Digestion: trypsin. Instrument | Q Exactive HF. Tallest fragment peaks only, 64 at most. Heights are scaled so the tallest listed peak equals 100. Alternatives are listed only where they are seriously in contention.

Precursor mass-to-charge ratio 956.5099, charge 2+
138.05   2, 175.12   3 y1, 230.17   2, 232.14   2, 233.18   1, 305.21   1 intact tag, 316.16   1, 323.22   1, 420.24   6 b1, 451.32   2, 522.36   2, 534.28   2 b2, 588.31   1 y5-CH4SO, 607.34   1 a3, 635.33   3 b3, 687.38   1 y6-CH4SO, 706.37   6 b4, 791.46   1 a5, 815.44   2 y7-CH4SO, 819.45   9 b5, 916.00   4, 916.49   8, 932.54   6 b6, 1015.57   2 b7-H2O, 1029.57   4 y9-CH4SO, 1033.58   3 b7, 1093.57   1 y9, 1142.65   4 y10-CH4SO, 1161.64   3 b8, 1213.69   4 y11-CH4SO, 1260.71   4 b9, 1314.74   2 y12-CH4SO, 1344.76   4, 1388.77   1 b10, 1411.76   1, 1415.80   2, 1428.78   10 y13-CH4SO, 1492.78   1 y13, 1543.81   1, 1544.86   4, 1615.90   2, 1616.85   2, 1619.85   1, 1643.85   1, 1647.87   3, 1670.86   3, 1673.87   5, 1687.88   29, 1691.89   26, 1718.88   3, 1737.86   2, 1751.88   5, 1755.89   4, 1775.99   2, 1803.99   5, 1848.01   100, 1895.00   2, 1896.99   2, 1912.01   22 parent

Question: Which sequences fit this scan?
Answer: [TMTpro]-DNTALLTQVQTTM[Oxidation]R (confidence 99%)